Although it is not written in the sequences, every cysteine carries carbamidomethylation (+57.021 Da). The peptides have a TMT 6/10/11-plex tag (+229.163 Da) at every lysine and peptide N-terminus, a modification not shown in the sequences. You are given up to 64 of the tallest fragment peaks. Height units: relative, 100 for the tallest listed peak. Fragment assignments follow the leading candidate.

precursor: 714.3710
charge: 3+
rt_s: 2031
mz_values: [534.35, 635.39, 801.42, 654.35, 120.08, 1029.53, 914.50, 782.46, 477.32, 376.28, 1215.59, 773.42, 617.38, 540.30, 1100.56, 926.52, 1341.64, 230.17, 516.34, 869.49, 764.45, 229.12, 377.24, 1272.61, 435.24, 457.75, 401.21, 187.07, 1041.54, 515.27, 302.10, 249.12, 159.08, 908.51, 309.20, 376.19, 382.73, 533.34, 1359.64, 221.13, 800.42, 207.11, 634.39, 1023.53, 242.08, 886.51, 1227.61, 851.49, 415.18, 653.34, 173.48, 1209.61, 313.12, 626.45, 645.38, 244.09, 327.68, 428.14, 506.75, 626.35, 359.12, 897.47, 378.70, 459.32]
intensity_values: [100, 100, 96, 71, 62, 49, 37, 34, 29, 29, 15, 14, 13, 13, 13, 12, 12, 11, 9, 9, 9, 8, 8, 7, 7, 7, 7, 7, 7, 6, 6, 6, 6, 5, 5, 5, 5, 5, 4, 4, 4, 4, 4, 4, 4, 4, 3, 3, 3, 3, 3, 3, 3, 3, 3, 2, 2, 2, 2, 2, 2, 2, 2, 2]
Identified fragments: [(376.28, "y1"), (477.32, "y2"), (534.35, "y3"), (635.39, "y4"), (782.46, "y5"), (869.49, "y6"), (926.52, "y7"), (1041.54, "y8"), (1227.61, "y10"), (377.24, "b1"), (540.30, "b2"), (654.35, "b3"), (801.42, "b4"), (914.50, "b5"), (1029.53, "b6"), (1100.56, "b7"), (1215.59, "b8"), (1272.61, "b9"), (1359.64, "b10"), (459.32, "y2-H2O"), (516.34, "y3-H2O"), (617.38, "y4-H2O"), (309.20, "y4-H2O^2+"), (764.45, "y5-H2O"), (382.73, "y5-H2O^2+"), (851.49, "y6-H2O"), (908.51, "y7-H2O"), (1023.53, "y8-H2O"), (897.47, "b5-NH3"), (1341.64, "b10-H2O"), (626.35, "a3"), (773.42, "a4"), (886.51, "a5"), (159.08, "internal TG"), (187.07, "internal DA"), (221.13, "internal FT-CO"), (229.12, "internal LD"), (244.09, "internal ADG"), (249.12, "internal FT"), (302.10, "internal DAD"), (359.12, "internal DADG"), (415.18, "internal LDAD"), (120.08, "imm. F"), (230.17, "intact tag")]
Potential peptides:
#1 FYNFLDADGSFTGTK, probability 99%
Modifications: only the fixed ones
Theoretical neutral mass: 2140.0883 Da
Backbone bonds with an ion: 14 of 14
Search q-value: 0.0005
Protein: G8 domain-containing protein (CHLRE_06g279700v5, A0A2K3DPJ3)
Stretches of unproven order: none

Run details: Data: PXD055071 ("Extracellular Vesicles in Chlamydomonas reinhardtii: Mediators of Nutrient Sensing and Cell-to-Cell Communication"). The sample was taken from Chlamydomonas reinhardtii. Recorded for this sample: material: extracellular vesicles from culture medium. Enzyme used for proteolysis: trypsin. Setup: Orbitrap Fusion, HCD.